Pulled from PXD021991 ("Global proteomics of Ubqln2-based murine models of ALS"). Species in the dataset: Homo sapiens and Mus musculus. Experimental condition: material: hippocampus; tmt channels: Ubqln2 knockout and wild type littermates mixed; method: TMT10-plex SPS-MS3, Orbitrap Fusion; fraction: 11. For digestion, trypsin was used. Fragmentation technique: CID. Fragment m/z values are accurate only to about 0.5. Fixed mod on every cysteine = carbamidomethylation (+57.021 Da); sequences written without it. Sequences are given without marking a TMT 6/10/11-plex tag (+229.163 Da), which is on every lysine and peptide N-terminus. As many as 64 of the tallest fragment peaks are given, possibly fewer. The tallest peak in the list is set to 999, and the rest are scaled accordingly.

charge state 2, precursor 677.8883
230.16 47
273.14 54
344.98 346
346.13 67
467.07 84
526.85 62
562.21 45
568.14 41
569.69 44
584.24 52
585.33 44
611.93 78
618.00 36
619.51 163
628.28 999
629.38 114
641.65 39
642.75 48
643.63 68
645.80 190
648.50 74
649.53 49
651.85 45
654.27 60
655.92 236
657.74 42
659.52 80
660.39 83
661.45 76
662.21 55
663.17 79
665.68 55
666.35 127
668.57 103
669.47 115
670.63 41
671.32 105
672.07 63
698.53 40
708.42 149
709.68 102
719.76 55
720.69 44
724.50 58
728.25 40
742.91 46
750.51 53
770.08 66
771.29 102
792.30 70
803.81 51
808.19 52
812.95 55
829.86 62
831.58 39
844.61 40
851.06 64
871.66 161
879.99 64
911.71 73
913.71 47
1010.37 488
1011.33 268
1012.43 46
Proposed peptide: DPAAWTPLRV [0.98]
Modifications: only the fixed ones; Molecular formula: C60[13C]4H100N15[15N]O16; Monoisotopic mass: 1353.7608 Da; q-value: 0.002; Protein match: Hyaluronan and proteoglycan link protein 4 (Hapln4, Q80WM4); Location: 391-400; Precursor neutral mass: 1353.762 Da
Identified fragments:
* 344.98 = b1
* 467.07 = y4-NH3
* 568.14 = y5-NH3
* 584.24 = b4
* 619.51 = b9++
* 668.57 = p-H2O++
* 771.29 = y6
* 1010.37 = y9
* 1011.33 = y9 isotope